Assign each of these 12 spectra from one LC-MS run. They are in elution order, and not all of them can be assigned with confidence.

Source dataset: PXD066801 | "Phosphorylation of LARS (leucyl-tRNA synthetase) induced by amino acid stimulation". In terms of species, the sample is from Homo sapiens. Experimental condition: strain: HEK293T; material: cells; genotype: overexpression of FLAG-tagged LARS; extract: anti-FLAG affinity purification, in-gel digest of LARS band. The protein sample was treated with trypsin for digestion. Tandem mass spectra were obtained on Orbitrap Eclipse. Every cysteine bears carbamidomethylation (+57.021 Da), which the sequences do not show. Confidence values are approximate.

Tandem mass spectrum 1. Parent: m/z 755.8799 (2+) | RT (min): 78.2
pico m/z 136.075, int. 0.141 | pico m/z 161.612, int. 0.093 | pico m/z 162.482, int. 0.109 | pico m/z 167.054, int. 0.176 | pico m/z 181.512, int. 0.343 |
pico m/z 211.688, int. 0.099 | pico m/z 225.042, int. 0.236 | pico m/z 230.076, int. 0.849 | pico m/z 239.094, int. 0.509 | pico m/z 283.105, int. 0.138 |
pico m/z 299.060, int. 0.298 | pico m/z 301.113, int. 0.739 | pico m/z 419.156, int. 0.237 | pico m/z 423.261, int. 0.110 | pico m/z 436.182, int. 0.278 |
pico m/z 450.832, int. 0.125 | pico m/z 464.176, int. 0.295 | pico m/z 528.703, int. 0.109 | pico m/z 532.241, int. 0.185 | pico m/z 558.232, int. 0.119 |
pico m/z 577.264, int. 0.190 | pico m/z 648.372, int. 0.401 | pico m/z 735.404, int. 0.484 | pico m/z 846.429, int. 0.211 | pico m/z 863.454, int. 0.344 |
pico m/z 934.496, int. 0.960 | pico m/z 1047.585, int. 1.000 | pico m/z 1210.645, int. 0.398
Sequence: N(deam)NAYLAQSPQLYK (50%); alternatively NN(deam)AYLAQSPQLYK (45%)
Explained peaks (first sequence):
136.075	Imm-Y
230.076	b2
283.105	b3-H2O
301.113	b3
423.261	y3
436.182	a4
464.176	b4
577.264	b5
648.372	y5
735.404	y6
846.429	y7-NH3
863.454	y7
934.496	y8
1047.585	y9
1210.645	y10

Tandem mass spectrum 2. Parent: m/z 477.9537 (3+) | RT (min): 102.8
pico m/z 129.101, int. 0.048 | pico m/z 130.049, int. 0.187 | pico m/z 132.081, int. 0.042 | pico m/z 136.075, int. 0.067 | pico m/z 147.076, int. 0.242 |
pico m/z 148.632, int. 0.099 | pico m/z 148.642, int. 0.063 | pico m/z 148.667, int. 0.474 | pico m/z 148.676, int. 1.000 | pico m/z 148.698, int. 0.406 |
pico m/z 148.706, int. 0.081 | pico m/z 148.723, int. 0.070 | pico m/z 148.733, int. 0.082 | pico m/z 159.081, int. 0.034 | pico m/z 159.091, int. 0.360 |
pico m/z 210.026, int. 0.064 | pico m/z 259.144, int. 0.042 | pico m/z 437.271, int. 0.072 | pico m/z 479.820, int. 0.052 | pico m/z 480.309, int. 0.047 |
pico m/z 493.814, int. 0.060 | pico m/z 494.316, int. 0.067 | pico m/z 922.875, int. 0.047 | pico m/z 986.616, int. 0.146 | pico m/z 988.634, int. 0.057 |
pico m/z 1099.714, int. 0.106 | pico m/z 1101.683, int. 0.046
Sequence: AGKPHLVLGLLWQ (75%); alternatively something else (25%)
Explained peaks:
130.049	y1-NH3
147.076	y1
159.091	Imm-W
437.271	b9^2
493.814	b10^2
494.316	b10^2 isotope
986.616	b10
1099.714	b11

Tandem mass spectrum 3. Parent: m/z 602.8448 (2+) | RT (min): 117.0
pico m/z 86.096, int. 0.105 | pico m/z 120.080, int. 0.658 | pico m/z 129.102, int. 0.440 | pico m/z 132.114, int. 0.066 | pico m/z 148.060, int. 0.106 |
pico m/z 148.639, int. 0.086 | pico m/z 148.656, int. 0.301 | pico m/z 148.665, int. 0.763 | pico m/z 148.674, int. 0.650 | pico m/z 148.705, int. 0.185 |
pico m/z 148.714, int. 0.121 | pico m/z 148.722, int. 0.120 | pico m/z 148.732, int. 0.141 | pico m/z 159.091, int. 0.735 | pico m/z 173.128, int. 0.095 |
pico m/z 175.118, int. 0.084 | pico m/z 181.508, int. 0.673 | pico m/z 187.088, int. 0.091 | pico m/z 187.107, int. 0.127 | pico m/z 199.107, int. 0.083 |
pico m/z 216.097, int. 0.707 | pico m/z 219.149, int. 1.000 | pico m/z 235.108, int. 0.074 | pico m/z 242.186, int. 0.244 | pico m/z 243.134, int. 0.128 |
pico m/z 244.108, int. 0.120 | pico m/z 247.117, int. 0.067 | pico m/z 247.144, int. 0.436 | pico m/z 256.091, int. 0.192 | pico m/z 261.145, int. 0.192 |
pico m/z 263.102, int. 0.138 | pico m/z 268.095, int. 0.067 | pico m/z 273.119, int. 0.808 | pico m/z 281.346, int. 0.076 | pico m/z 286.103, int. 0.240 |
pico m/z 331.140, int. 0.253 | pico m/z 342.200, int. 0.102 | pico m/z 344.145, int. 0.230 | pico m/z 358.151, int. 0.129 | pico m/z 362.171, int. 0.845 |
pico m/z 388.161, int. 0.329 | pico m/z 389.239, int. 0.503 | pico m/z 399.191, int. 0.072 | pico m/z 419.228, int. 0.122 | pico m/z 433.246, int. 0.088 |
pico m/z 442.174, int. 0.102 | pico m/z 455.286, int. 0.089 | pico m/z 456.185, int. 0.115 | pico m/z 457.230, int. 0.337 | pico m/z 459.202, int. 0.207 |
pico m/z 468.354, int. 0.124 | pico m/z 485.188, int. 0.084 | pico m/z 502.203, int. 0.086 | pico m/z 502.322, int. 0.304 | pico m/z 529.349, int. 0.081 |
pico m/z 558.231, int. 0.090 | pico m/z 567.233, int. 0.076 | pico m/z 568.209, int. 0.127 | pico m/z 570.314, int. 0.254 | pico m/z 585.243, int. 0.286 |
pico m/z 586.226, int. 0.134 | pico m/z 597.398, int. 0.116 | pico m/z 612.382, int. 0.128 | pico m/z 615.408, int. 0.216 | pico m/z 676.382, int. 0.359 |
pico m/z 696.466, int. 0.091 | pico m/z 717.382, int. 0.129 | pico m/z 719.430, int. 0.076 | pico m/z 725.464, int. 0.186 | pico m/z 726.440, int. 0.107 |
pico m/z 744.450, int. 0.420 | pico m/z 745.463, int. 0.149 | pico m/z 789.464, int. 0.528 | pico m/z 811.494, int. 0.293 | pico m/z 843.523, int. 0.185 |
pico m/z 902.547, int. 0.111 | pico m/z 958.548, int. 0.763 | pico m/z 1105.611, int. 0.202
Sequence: VFDVELLKLE (99%)
Explained peaks:
86.096	Imm-L/I
120.080	Imm-F
148.060	y1
219.149	a2
243.134	y2-H2O
247.144	b2
261.145	y2
342.200	internal-VEL
344.145	internal-DVE
362.171	b3
389.239	y3
455.286	internal-VELL
457.230	internal-DVEL
468.354	internal-LLKL
502.322	y4
597.398	y5-H2O
615.408	y5
726.440	y6-H2O
744.450	y6
843.523	y7
958.548	y8
1105.611	y9

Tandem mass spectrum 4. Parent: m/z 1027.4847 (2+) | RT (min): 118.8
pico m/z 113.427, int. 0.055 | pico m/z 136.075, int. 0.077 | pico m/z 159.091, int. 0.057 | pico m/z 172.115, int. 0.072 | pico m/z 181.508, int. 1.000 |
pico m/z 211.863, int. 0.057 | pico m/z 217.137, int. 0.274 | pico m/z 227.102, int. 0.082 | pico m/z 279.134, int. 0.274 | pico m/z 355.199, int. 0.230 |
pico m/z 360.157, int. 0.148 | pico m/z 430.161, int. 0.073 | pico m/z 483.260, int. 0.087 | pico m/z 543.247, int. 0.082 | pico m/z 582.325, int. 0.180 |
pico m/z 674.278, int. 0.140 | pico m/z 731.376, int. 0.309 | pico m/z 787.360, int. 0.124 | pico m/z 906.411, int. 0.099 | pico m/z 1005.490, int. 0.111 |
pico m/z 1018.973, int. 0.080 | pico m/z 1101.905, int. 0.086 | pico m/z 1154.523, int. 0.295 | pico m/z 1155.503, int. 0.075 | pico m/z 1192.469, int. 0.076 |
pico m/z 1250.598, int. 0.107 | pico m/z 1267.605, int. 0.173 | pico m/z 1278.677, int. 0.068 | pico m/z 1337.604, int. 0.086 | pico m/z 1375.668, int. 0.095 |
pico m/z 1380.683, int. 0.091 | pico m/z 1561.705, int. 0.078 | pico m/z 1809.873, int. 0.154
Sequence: MIDAGDALIYMEPEKQVM (90%)
Explained peaks:
136.075	Imm-Y
217.137	a2
355.199	internal-PEK
360.157	b3
582.325	internal-PEKQV
674.278	b7
731.376	y6
787.360	b8
1018.973	precursor-NH3^2
1154.523	y9
1250.598	y10-NH3
1267.605	y10
1380.683	y11

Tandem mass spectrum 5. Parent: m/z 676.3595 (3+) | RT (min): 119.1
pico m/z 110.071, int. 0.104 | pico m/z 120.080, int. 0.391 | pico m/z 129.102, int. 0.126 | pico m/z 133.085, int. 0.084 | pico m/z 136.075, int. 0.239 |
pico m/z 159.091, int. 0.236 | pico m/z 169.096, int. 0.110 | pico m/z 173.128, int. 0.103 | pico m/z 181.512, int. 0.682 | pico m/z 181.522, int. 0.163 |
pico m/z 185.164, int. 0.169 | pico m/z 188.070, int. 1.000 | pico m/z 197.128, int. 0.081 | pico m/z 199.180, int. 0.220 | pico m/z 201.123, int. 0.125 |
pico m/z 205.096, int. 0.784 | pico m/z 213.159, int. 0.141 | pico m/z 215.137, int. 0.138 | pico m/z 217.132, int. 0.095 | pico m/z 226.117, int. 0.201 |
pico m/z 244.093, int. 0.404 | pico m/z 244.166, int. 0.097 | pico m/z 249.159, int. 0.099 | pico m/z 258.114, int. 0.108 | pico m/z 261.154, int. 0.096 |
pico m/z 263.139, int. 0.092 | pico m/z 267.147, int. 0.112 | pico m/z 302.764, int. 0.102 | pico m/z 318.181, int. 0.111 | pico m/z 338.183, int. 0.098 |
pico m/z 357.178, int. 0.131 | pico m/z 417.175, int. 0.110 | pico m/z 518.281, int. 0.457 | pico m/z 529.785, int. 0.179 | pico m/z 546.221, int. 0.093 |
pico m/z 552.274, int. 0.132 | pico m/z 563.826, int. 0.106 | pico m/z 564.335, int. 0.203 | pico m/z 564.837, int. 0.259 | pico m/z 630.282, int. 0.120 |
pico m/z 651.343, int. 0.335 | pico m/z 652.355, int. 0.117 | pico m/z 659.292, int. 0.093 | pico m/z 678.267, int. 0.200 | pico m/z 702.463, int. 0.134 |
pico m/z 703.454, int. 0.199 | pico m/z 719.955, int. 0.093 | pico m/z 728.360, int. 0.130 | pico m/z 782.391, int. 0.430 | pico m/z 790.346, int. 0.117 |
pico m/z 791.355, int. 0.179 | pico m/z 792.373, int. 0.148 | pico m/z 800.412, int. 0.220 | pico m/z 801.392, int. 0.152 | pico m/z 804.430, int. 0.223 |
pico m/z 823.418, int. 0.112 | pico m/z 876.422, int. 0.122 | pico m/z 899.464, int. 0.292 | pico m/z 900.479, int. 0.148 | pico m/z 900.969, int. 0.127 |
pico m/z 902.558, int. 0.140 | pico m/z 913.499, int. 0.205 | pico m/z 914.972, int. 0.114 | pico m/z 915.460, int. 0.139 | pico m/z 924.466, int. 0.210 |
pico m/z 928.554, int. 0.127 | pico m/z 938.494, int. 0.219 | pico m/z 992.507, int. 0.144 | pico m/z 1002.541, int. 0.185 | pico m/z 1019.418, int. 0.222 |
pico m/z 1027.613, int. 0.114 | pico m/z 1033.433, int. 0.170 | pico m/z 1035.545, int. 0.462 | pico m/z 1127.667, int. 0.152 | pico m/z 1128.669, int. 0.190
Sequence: SIHDVVMPLPGFDVIYPK (85%); alternatively something else (15%)
Explained peaks:
110.071	Imm-H
120.080	Imm-F
129.102	y1-H2O
136.075	Imm-Y
173.128	a2
201.123	b2
244.166	y2
338.183	b3
417.175	internal-PGFD
518.281	y9^2
552.274	b5
651.343	b6
782.391	b7
938.494	y8
992.507	b9
1035.545	y9

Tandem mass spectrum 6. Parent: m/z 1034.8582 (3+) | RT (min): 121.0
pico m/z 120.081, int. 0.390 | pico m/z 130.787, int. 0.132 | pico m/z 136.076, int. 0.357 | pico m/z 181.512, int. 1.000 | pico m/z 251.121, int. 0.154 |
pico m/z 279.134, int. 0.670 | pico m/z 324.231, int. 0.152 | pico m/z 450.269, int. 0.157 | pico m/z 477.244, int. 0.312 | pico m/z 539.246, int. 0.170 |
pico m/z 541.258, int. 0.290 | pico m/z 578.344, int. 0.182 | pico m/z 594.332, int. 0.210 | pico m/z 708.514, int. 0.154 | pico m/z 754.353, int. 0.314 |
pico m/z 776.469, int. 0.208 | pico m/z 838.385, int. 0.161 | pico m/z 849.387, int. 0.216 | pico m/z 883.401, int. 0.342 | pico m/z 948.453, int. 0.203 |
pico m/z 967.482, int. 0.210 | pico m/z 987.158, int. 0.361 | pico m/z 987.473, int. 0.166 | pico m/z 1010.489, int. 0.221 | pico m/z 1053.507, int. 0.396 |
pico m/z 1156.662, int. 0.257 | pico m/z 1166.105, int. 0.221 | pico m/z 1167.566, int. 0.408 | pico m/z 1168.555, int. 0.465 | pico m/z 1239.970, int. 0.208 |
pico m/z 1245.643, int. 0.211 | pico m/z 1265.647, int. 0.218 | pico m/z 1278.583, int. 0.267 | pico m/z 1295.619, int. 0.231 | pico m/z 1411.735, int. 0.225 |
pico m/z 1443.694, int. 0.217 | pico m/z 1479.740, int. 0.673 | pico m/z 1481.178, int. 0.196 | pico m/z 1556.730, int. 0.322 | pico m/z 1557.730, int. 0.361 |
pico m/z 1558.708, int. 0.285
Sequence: LFDTKPLIVQYEVNFQNGIECGGAYVK (90%)
Explained peaks:
120.081	Imm-F
136.076	Imm-Y
324.231	internal-PLI
477.244	b4
578.344	b10^2
594.332	y6
754.353	y7
883.401	y8
1053.507	y10
1166.105	b20-H2O^2
1167.566	y11
1278.583	y12-NH3
1295.619	y12
1556.730	y14
1557.730	y14 isotope

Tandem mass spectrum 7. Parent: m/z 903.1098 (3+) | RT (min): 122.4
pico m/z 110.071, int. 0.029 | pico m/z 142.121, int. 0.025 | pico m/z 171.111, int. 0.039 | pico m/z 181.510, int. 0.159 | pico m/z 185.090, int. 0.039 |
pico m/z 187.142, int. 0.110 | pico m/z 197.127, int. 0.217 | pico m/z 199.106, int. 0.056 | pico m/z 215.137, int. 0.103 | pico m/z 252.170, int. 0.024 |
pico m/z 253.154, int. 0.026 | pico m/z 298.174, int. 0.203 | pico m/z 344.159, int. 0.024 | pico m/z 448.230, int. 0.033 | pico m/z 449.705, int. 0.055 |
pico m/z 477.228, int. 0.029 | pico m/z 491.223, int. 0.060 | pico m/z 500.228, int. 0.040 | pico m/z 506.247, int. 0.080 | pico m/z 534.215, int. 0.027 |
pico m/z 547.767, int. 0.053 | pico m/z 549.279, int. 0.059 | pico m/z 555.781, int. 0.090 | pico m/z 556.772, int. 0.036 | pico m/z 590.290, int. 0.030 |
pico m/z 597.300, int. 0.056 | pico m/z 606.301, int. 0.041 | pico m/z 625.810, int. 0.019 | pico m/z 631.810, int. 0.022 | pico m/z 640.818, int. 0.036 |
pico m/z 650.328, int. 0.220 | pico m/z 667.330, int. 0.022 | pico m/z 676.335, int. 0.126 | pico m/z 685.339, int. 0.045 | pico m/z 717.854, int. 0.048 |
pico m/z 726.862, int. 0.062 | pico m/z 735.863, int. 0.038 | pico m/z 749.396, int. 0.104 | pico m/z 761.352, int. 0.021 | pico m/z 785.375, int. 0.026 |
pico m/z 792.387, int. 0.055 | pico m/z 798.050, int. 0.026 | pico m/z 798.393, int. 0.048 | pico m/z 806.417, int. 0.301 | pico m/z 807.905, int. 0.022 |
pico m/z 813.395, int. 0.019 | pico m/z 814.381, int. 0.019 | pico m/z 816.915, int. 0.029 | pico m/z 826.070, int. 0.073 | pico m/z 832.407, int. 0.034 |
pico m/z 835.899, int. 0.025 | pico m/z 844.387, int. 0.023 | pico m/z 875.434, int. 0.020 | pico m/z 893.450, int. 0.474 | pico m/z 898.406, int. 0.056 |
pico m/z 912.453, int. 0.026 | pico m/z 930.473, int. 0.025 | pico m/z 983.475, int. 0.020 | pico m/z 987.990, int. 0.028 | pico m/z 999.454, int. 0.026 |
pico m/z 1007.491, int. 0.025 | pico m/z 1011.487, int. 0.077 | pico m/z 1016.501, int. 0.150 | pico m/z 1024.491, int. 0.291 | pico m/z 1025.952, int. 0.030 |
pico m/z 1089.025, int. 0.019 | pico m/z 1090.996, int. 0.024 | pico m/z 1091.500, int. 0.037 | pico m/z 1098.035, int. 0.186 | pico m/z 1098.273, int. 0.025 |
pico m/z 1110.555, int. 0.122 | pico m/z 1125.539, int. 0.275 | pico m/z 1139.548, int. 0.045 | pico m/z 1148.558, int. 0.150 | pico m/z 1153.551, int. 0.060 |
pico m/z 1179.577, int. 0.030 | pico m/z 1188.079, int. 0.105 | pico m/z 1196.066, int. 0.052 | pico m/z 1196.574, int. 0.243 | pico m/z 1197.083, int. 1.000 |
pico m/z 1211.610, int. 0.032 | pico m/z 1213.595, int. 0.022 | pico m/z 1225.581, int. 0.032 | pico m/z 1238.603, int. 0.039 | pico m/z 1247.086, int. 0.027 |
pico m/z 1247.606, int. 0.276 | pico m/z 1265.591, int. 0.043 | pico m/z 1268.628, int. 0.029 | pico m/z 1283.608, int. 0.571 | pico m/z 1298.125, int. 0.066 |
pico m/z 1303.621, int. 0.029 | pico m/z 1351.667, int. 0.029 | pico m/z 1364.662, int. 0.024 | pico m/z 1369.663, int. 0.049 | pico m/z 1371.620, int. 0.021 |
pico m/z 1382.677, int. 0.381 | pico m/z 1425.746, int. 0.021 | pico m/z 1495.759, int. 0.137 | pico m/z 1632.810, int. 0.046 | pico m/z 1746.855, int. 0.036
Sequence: no reliable match

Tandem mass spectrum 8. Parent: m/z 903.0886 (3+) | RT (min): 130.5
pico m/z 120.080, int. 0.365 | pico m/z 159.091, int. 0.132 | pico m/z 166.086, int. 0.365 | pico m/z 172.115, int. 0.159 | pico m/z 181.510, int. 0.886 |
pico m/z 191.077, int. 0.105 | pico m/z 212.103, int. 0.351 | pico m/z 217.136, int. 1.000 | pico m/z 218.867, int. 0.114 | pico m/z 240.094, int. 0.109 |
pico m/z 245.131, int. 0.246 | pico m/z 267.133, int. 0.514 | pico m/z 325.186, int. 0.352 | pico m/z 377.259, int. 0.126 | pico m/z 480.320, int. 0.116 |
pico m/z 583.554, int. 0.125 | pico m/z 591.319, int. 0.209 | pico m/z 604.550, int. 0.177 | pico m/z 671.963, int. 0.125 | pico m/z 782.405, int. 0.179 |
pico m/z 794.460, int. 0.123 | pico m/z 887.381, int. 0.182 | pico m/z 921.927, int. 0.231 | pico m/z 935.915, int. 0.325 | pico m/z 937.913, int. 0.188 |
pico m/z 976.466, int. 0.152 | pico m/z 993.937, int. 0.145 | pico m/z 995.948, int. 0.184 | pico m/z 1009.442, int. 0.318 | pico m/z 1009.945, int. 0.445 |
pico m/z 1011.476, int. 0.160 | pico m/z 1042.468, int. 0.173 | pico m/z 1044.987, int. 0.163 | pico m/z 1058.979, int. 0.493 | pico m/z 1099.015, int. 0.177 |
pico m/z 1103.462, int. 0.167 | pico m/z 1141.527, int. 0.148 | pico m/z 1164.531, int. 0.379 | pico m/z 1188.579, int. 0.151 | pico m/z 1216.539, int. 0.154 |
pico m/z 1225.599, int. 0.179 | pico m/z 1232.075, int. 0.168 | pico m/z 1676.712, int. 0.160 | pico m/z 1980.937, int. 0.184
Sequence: MLDSGADYLHLDVMDGHFVPNITF (90%)
Explained peaks:
120.080	Imm-F
166.086	y1
212.103	internal-PN
217.136	a2
245.131	b2
267.133	y2
325.186	internal-PNI
591.319	y5
935.915	b17^2
1009.442	b18^2
1009.945	b18^2 isotope
1058.979	b19^2
1103.462	b10
1164.531	b21^2
1232.075	y22^2
1676.712	b15

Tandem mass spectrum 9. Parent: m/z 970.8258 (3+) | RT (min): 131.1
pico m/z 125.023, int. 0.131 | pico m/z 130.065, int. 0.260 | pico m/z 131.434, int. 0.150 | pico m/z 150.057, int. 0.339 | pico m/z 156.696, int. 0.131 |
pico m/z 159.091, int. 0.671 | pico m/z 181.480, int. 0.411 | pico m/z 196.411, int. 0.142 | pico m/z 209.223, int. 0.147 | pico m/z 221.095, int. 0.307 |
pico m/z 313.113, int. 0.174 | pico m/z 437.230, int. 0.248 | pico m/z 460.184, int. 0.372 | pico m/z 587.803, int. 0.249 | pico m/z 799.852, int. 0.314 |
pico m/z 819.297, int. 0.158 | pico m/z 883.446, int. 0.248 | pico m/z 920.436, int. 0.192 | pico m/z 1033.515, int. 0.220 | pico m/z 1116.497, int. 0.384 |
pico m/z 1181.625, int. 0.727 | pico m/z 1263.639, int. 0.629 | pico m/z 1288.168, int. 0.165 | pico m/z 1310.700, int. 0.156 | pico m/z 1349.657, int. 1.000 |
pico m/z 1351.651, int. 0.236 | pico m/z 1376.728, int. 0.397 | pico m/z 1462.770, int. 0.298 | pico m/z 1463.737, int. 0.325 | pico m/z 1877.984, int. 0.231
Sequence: IWHPNISSVTGAICLDILKDQWAAAM (90%)
Explained peaks:
150.057	y1
159.091	Imm-W
221.095	y2
437.230	b3
587.803	b11-H2O^2
920.436	y8
1033.515	y9
1181.625	b21^2
1263.639	b12
1376.728	b13
1877.984	b17

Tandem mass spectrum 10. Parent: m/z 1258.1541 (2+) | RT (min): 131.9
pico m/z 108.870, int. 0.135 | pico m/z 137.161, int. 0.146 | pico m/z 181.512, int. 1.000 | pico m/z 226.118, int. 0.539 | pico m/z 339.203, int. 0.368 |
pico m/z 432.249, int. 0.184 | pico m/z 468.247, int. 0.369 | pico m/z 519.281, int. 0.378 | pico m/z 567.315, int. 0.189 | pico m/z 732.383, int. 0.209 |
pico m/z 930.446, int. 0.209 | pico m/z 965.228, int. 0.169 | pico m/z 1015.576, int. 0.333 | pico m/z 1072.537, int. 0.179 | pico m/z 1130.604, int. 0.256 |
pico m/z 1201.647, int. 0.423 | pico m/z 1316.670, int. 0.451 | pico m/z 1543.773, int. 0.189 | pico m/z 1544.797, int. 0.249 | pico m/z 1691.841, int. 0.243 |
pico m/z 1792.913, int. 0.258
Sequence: GVPQIEVTFDIDAN(deam)GILNVSAVDK (90%)
Explained peaks:
226.118	internal-PQ
339.203	internal-PQI
432.249	y4
468.247	internal-PQIE
519.281	y5
567.315	internal-PQIEV
732.383	y7
1015.576	y10
1130.604	y11
1201.647	y12
1316.670	y13
1544.797	y15
1691.841	y16
1792.913	y17

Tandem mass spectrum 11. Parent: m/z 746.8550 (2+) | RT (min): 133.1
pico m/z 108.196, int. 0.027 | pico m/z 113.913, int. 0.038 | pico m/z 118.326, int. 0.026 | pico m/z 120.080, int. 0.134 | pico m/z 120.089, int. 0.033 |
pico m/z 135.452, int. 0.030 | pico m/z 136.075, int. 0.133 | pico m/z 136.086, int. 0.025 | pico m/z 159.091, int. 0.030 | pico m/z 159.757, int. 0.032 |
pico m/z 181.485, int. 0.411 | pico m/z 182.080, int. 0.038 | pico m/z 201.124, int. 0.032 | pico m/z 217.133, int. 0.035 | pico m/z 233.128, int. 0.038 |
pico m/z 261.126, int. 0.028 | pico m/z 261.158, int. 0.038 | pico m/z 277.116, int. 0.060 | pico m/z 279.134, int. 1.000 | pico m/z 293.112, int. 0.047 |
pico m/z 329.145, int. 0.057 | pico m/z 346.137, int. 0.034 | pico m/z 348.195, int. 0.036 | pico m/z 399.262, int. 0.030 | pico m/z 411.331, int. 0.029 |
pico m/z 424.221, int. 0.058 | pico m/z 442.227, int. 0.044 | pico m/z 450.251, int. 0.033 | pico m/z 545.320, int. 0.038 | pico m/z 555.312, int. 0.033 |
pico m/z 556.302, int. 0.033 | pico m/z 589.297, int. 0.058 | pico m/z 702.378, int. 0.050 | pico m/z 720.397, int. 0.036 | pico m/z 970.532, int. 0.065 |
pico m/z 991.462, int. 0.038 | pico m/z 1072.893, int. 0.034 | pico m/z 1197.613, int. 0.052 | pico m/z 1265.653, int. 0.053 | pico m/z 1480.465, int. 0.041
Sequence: ISATSIFFESMPY (85%); alternatively something else (15%)
Explained peaks:
120.080	Imm-F
136.075	Imm-Y
182.080	y1
201.124	b2
261.158	internal-IF
277.116	internal-FE
279.134	y2
442.227	b5-H2O
555.312	b6-H2O
702.378	b7-H2O
720.397	b7

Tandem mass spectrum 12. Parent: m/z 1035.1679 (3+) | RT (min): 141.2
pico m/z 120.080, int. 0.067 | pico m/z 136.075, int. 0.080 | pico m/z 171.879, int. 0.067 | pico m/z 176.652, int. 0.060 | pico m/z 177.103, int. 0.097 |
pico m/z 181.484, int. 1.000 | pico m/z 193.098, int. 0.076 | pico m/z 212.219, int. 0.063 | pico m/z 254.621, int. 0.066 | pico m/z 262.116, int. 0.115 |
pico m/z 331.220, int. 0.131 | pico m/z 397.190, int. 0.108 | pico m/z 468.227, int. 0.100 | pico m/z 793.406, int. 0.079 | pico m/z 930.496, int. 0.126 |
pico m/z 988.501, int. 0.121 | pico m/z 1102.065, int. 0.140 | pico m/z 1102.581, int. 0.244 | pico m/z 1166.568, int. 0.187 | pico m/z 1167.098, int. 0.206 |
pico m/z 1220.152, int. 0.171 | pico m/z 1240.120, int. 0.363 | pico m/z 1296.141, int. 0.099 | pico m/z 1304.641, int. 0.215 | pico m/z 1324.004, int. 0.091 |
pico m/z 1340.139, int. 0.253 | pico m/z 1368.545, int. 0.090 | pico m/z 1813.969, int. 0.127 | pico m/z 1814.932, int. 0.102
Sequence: GFGYAEFEDLDSLLSALSLNEESLGN(deam)RR (80%); alternatively GFGYAEFEDLDSLLSALSLN(deam)EESLGNRR (10%); alternatively something else (10%)
Explained peaks (first sequence):
120.080	Imm-F
136.075	Imm-Y
177.103	a2
262.116	b3
331.220	y2
930.496	y17^2
1102.065	y20^2
1240.120	y22^2
1304.641	y23^2